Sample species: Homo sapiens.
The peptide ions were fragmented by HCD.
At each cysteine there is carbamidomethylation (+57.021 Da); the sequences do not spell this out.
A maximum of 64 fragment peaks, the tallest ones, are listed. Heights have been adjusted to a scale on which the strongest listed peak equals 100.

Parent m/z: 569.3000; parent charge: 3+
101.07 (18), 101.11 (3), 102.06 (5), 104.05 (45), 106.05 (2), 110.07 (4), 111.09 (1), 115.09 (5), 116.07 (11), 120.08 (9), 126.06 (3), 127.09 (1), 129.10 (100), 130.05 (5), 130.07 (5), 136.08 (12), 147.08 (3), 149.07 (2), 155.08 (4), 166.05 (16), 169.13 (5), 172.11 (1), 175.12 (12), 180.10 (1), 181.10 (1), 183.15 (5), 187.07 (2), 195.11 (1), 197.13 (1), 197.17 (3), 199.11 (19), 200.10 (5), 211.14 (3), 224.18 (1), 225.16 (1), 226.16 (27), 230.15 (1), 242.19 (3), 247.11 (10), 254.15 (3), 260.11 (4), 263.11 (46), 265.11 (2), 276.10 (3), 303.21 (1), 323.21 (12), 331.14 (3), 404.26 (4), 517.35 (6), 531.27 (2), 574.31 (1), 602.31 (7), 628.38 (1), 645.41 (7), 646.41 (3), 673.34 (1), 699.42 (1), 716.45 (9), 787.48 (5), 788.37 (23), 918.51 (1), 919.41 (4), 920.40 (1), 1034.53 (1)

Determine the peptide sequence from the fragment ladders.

The 3+ precursor ion, m/z 569.3000, has neutral mass 1704.878 Da.

y ladder, starting at 19.018 for water plus a proton, read from the C-terminus:
y1 175.12: +156.10 = R
y2 303.21: +128.09 = K
y3 404.26: +101.05 = T
y4 517.35: +113.09 = L/I
y5 645.41: +128.06 = Q
y6 716.45: +71.04 = A
y7 787.48: +71.03 = A
y8 918.51: +131.03 = M
Interval from the last y ion to the full peptide (MH+): 787.38 = an unread stretch

b ions in order from the N-terminus, measured from a proton (1.007):
b? 531.27: +530.26 = an unread stretch
b? 602.31: +71.04 = A
b? 673.34: +71.03 = A
b? 788.37: +115.03 = D
b? 919.41: +131.04 = M

Putting the steps together: [530.26 Da]AADMAAQLTKR. This is not a full sequence. Read L as L or I.

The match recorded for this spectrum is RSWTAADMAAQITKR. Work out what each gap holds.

- RSWT: calculated 530.260, observed 530.26
Whole peptide: calculated 1704.873 Da, measured 1704.878.

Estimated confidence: 99%
Ion assignments: [(175.12, "y1+"), (303.21, "y2+"), (404.26, "y3+"), (517.35, "y4+"), (645.41, "y5+"), (323.21, "y5++"), (716.45, "y6+"), (787.48, "y7+"), (918.51, "y8+"), (531.27, "b4+"), (602.31, "b5+"), (673.34, "b6+"), (788.37, "b7+"), (919.41, "b8+"), (628.38, "y5-NH3+"), (699.42, "y6-NH3+"), (574.31, "a5+"), (101.07, "immonium Q"), (101.11, "immonium K"), (104.05, "immonium M")]